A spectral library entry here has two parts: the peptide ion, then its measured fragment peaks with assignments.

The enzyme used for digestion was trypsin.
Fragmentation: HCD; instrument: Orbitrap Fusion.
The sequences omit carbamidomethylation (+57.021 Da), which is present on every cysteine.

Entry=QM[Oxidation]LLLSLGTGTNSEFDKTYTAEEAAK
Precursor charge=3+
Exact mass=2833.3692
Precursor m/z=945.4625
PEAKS
m/z 120.081, Int. 0.18 imm. F; m/z 129.102, Int. 0.35 y1-H2O; m/z 136.075, Int. 0.29 imm. Y;
m/z 147.113, Int. 0.30 y1; m/z 173.384, Int. 0.22; m/z 173.393, Int. 0.26;
m/z 175.119, Int. 0.16; m/z 195.076, Int. 0.19; m/z 204.086, Int. 0.14;
m/z 218.149, Int. 0.15 y2; m/z 226.118, Int. 0.26; m/z 228.135, Int. 0.14;
m/z 244.129, Int. 0.16 internal DK; m/z 249.160, Int. 0.55; m/z 259.074, Int. 0.23 b2-NH3;
m/z 276.100, Int. 0.28 b2; m/z 277.155, Int. 0.27; m/z 284.573, Int. 0.14;
m/z 325.187, Int. 0.18 b3-CH4SO; m/z 333.560, Int. 0.17; m/z 344.164, Int. 0.25;
m/z 356.192, Int. 0.14; m/z 372.158, Int. 1.00 b3-NH3; m/z 389.185, Int. 0.36 b3;
m/z 431.263, Int. 0.15; m/z 457.248, Int. 0.26; m/z 484.257, Int. 0.15 b4-H2O;
m/z 485.241, Int. 0.59 b4-NH3; m/z 544.342, Int. 0.14; m/z 622.288, Int. 0.14;
m/z 782.729, Int. 0.15; m/z 846.519, Int. 0.15; m/z 882.403, Int. 0.14;
m/z 885.134, Int. 0.14; m/z 914.454, Int. 0.22; m/z 918.791, Int. 0.14;
m/z 931.424, Int. 0.18 y17^2; m/z 934.451, Int. 0.16; m/z 936.468, Int. 0.19;
m/z 939.460, Int. 0.48 prec-H2O^3; m/z 957.529, Int. 0.15; m/z 981.937, Int. 0.15;
m/z 983.469, Int. 0.19 y9; m/z 1010.455, Int. 0.74 y19^2; m/z 1067.003, Int. 0.32 y20^2;
m/z 1067.505, Int. 0.46 y20^2 13C; m/z 1069.565, Int. 0.17; m/z 1070.565, Int. 0.26;
m/z 1102.019, Int. 0.19; m/z 1110.523, Int. 0.64 y21^2; m/z 1112.556, Int. 0.15;
m/z 1126.590, Int. 0.18; m/z 1155.833, Int. 0.14; m/z 1167.059, Int. 0.38 y22^2;
m/z 1205.967, Int. 0.14; m/z 1224.103, Int. 0.17; m/z 1226.588, Int. 0.30 y11;
m/z 1244.532, Int. 0.15; m/z 1280.650, Int. 0.19; m/z 1297.131, Int. 0.14;
m/z 1298.696, Int. 0.15; m/z 1399.300, Int. 0.14; m/z 1476.666, Int. 0.16;
m/z 1541.779, Int. 0.15
//
Probability: 99%

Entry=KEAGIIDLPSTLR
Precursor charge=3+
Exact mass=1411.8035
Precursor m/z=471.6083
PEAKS
m/z 120.081, Int. 0.68; m/z 129.102, Int. 0.52; m/z 130.086, Int. 0.17;
m/z 136.076, Int. 0.62; m/z 143.118, Int. 0.17; m/z 147.113, Int. 0.28;
m/z 158.093, Int. 0.07 y1-NH3; m/z 169.134, Int. 0.09; m/z 171.113, Int. 0.15;
m/z 173.128, Int. 0.14; m/z 173.383, Int. 0.08; m/z 173.392, Int. 0.13;
m/z 175.119, Int. 0.47 y1; m/z 177.102, Int. 0.16; m/z 183.113, Int. 0.06;
m/z 185.165, Int. 0.21; m/z 187.108, Int. 0.07; m/z 187.144, Int. 0.08;
m/z 197.128, Int. 0.10; m/z 199.108, Int. 0.06; m/z 199.180, Int. 0.16;
m/z 200.139, Int. 0.07; m/z 201.123, Int. 0.19; m/z 204.134, Int. 0.07;
m/z 207.113, Int. 0.06; m/z 213.087, Int. 0.07; m/z 213.160, Int. 0.12;
m/z 215.139, Int. 0.09; m/z 227.103, Int. 0.07; m/z 227.174, Int. 0.08;
m/z 228.134, Int. 0.11; m/z 229.118, Int. 0.14; m/z 233.165, Int. 0.08;
m/z 237.123, Int. 0.17; m/z 240.098, Int. 0.06; m/z 243.134, Int. 0.09;
m/z 244.166, Int. 0.07; m/z 257.165, Int. 0.22; m/z 258.144, Int. 0.07 b2;
m/z 272.172, Int. 0.10; m/z 287.171, Int. 0.41 y5^2; m/z 288.203, Int. 0.10 y2;
m/z 345.223, Int. 0.22; m/z 366.705, Int. 0.17; m/z 383.663, Int. 0.07;
m/z 418.635, Int. 0.07; m/z 476.282, Int. 0.24 y4; m/z 484.287, Int. 0.10;
m/z 492.293, Int. 0.06; m/z 499.288, Int. 0.29 b5; m/z 506.308, Int. 0.13;
m/z 523.125, Int. 0.07; m/z 527.235, Int. 0.07; m/z 573.336, Int. 1.00 y5;
m/z 589.331, Int. 0.08; m/z 612.375, Int. 0.06 b6; m/z 632.358, Int. 0.06;
m/z 635.353, Int. 0.06; m/z 659.348, Int. 0.16; m/z 716.430, Int. 0.13;
m/z 727.397, Int. 0.47 b7; m/z 732.403, Int. 0.28; m/z 740.374, Int. 0.12;
m/z 801.441, Int. 0.08 y7
//
Probability: 99%

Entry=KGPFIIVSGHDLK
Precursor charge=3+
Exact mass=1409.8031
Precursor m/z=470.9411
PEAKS
m/z 120.081, Int. 0.34 imm. F; m/z 129.102, Int. 0.66 y1-H2O; m/z 130.086, Int. 0.14 y1-NH3;
m/z 136.076, Int. 0.31; m/z 143.118, Int. 0.13; m/z 147.113, Int. 0.38 y1;
m/z 155.081, Int. 0.13 internal GP; m/z 157.134, Int. 0.09; m/z 171.113, Int. 0.12;
m/z 173.390, Int. 0.09; m/z 175.119, Int. 0.14; m/z 185.165, Int. 0.14;
m/z 186.124, Int. 0.08 b2; m/z 187.144, Int. 0.09; m/z 199.180, Int. 0.09;
m/z 217.133, Int. 0.10 internal PF-CO; m/z 228.134, Int. 0.07; m/z 229.155, Int. 0.15;
m/z 245.129, Int. 0.17 internal PF; m/z 253.093, Int. 0.17 internal HD; m/z 260.197, Int. 0.37 y2;
m/z 282.121, Int. 0.08 internal SGH; m/z 299.207, Int. 0.12; m/z 302.150, Int. 0.28 internal GPF;
m/z 310.114, Int. 0.14 internal GHD; m/z 328.671, Int. 0.12 y6^2; m/z 358.212, Int. 0.16 internal PFI;
m/z 375.223, Int. 0.15 y3; m/z 385.223, Int. 0.11; m/z 387.240, Int. 0.16;
m/z 397.146, Int. 0.42 internal SGHD; m/z 404.643, Int. 0.08; m/z 413.221, Int. 0.08 b4-NH3;
m/z 415.235, Int. 0.24 internal GPFI; m/z 423.198, Int. 0.08 internal GHDL; m/z 430.245, Int. 0.35 b4;
m/z 484.253, Int. 0.13; m/z 496.215, Int. 0.22; m/z 510.230, Int. 0.28;
m/z 512.282, Int. 0.13 y4; m/z 515.332, Int. 0.24 a5; m/z 521.219, Int. 0.08;
m/z 526.302, Int. 0.16 b5-NH3; m/z 528.317, Int. 0.08; m/z 543.329, Int. 0.95 b5;
m/z 548.251, Int. 0.08; m/z 569.304, Int. 0.27 y5; m/z 576.313, Int. 0.12 b11^2;
m/z 576.817, Int. 0.12 b11^2 13C; m/z 592.835, Int. 0.09; m/z 597.408, Int. 0.14;
m/z 609.298, Int. 0.16; m/z 628.417, Int. 0.14 a6; m/z 638.328, Int. 0.08 y6-H2O;
m/z 642.392, Int. 0.13; m/z 656.336, Int. 1.00 y6; m/z 656.411, Int. 0.52 b6;
m/z 714.381, Int. 0.07; m/z 737.394, Int. 0.09 y7-H2O; m/z 755.406, Int. 0.53 y7;
m/z 782.523, Int. 0.07; m/z 828.426, Int. 0.13; m/z 868.484, Int. 0.17 y8;
m/z 897.550, Int. 0.12
//
Probability: 99%

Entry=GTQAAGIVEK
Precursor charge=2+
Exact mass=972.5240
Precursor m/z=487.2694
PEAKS
m/z 120.081, Int. 0.17; m/z 129.102, Int. 1.00 y1-H2O; m/z 130.087, Int. 0.52 y1-NH3;
m/z 131.081, Int. 0.31 a2; m/z 136.076, Int. 0.28; m/z 138.055, Int. 0.22;
m/z 141.066, Int. 0.47 b2-H2O; m/z 143.118, Int. 0.23; m/z 147.113, Int. 0.85 y1;
m/z 158.092, Int. 0.20; m/z 159.076, Int. 0.27 b2; m/z 171.113, Int. 0.30;
m/z 173.129, Int. 0.14; m/z 173.391, Int. 0.19; m/z 175.108, Int. 0.22;
m/z 175.119, Int. 0.53; m/z 183.076, Int. 0.21; m/z 183.113, Int. 0.17;
m/z 185.092, Int. 0.34; m/z 185.165, Int. 0.14; m/z 187.108, Int. 0.56;
m/z 187.144, Int. 0.18; m/z 200.103, Int. 0.51 internal AAG; m/z 201.123, Int. 0.21;
m/z 203.103, Int. 0.23; m/z 212.103, Int. 0.23; m/z 223.155, Int. 0.27;
m/z 226.118, Int. 0.17; m/z 228.135, Int. 0.28; m/z 229.118, Int. 0.14;
m/z 240.134, Int. 0.23; m/z 242.150, Int. 0.18 internal AGI; m/z 245.982, Int. 0.21;
m/z 251.151, Int. 0.18; m/z 257.124, Int. 0.55; m/z 258.145, Int. 0.51 y2-H2O;
m/z 260.197, Int. 0.26; m/z 269.124, Int. 0.38 b3-H2O; m/z 274.140, Int. 0.24;
m/z 276.155, Int. 0.43 y2; m/z 283.138, Int. 0.16; m/z 298.176, Int. 0.15;
m/z 301.141, Int. 0.24; m/z 311.135, Int. 0.15; m/z 313.186, Int. 0.21 internal AAGI;
m/z 331.198, Int. 0.14; m/z 339.202, Int. 0.16; m/z 342.213, Int. 0.29;
m/z 370.207, Int. 0.16; m/z 375.224, Int. 0.35 y3; m/z 386.214, Int. 0.49;
m/z 399.230, Int. 0.75 y8-H2O^2; m/z 424.217, Int. 0.15; m/z 478.267, Int. 0.20 prec-H2O^2;
m/z 545.331, Int. 0.58 y5; m/z 616.366, Int. 0.67 y6; m/z 659.311, Int. 0.43;
m/z 687.402, Int. 0.92 y7; m/z 721.393, Int. 0.27; m/z 745.420, Int. 0.18;
m/z 772.395, Int. 0.30; m/z 798.435, Int. 0.31 y8-NH3; m/z 815.462, Int. 0.20 y8;
m/z 834.478, Int. 0.21
//
Probability: 99%

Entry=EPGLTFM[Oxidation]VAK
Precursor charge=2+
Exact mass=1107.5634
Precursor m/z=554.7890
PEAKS
m/z 120.081, Int. 0.17 imm. F; m/z 126.055, Int. 0.10; m/z 129.102, Int. 0.19 y1-H2O;
m/z 130.086, Int. 0.13 y1-NH3; m/z 136.076, Int. 0.29; m/z 143.118, Int. 0.93;
m/z 147.113, Int. 0.29 y1; m/z 155.081, Int. 0.08; m/z 157.133, Int. 0.06;
m/z 159.076, Int. 0.07; m/z 171.113, Int. 0.16; m/z 173.128, Int. 0.07;
m/z 175.119, Int. 0.12; m/z 181.097, Int. 0.27; m/z 186.087, Int. 0.15;
m/z 199.108, Int. 0.10 a2; m/z 200.139, Int. 0.07 y2-H2O; m/z 201.123, Int. 0.08 y2-NH3;
m/z 203.102, Int. 0.12; m/z 209.092, Int. 0.72 b2-H2O; m/z 215.138, Int. 0.07;
m/z 218.150, Int. 0.26 y2; m/z 231.098, Int. 0.24; m/z 237.123, Int. 0.88;
m/z 238.117, Int. 0.07; m/z 244.166, Int. 0.06; m/z 254.149, Int. 0.11 internal GLT-H2O;
m/z 265.118, Int. 0.18; m/z 272.123, Int. 0.08; m/z 272.160, Int. 0.19 internal GLT;
m/z 295.111, Int. 0.08; m/z 317.219, Int. 0.21 y3; m/z 351.202, Int. 0.66;
m/z 359.205, Int. 0.09; m/z 379.197, Int. 0.13 b4-H2O; m/z 396.160, Int. 0.14 internal TFM[Oxidation];
m/z 400.256, Int. 0.11 y4-CH4SO; m/z 400.736, Int. 0.09; m/z 406.218, Int. 0.07;
m/z 432.738, Int. 0.21 y8-H2O^2; m/z 462.235, Int. 0.19; m/z 464.255, Int. 0.20 y4;
m/z 472.204, Int. 0.06; m/z 480.246, Int. 0.25 b5-H2O; m/z 490.267, Int. 0.24 y9^2;
m/z 495.226, Int. 0.08 internal TFM[Oxidation]V; m/z 512.259, Int. 0.05; m/z 536.777, Int. 0.08;
m/z 547.323, Int. 0.20 y5-CH4SO; m/z 581.303, Int. 0.08; m/z 609.303, Int. 0.11;
m/z 611.322, Int. 0.61 y5; m/z 644.397, Int. 0.09; m/z 648.372, Int. 0.51 y6-CH4SO;
m/z 712.369, Int. 1.00 y6; m/z 714.368, Int. 0.14; m/z 715.434, Int. 0.19;
m/z 717.404, Int. 0.42; m/z 799.408, Int. 0.07; m/z 811.430, Int. 0.13;
m/z 818.474, Int. 0.21 y8-CH4SO; m/z 844.476, Int. 0.31; m/z 880.472, Int. 0.15;
m/z 882.475, Int. 0.35 y8
//
Probability: 99%

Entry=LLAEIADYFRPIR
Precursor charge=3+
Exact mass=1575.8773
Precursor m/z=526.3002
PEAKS
m/z 120.081, Int. 0.30 imm. F; m/z 127.050, Int. 0.03; m/z 129.102, Int. 0.13;
m/z 130.086, Int. 0.05; m/z 136.076, Int. 0.16 imm. Y; m/z 138.055, Int. 0.05;
m/z 143.118, Int. 0.04; m/z 147.113, Int. 0.05; m/z 157.133, Int. 0.08 internal LA-CO;
m/z 163.086, Int. 0.03; m/z 173.092, Int. 0.05 internal AE-CO; m/z 173.129, Int. 0.03;
m/z 173.391, Int. 0.08; m/z 175.119, Int. 0.20 y1; m/z 185.128, Int. 0.03 internal LA;
m/z 185.165, Int. 0.07; m/z 195.117, Int. 0.11; m/z 197.129, Int. 0.03;
m/z 199.180, Int. 0.50 a2; m/z 201.087, Int. 0.07 internal AE; m/z 201.123, Int. 0.05;
m/z 209.132, Int. 0.77; m/z 213.160, Int. 0.04; m/z 215.139, Int. 0.06;
m/z 221.130, Int. 0.04; m/z 227.175, Int. 0.19 b2; m/z 229.155, Int. 0.04;
m/z 233.132, Int. 0.04; m/z 237.127, Int. 0.03; m/z 245.132, Int. 0.04;
m/z 251.067, Int. 0.06; m/z 257.132, Int. 0.04; m/z 263.103, Int. 0.03;
m/z 272.174, Int. 0.04; m/z 274.118, Int. 0.06; m/z 314.171, Int. 0.04 internal LAE;
m/z 363.166, Int. 0.04; m/z 371.215, Int. 0.06; m/z 385.256, Int. 0.05 y3;
m/z 426.248, Int. 0.22 y6^2; m/z 516.314, Int. 0.05; m/z 519.280, Int. 0.07 y8^2;
m/z 545.331, Int. 0.04; m/z 562.292, Int. 0.04; m/z 575.822, Int. 0.20 y9^2;
m/z 589.366, Int. 0.06; m/z 601.295, Int. 0.03; m/z 616.367, Int. 0.06;
m/z 631.341, Int. 0.03 y10-H2O^2; m/z 640.344, Int. 0.21 y10^2; m/z 643.319, Int. 0.04;
m/z 644.372, Int. 0.03; m/z 675.861, Int. 1.00 y11^2; m/z 676.295, Int. 0.04;
m/z 688.434, Int. 0.07; m/z 699.374, Int. 0.03; m/z 700.319, Int. 0.03;
m/z 707.346, Int. 0.03; m/z 732.403, Int. 0.17 y12^2; m/z 741.422, Int. 0.06;
m/z 759.469, Int. 0.06; m/z 778.386, Int. 0.04; m/z 849.421, Int. 0.06;
m/z 1020.519, Int. 0.05 y8-NH3
//
Probability: 99%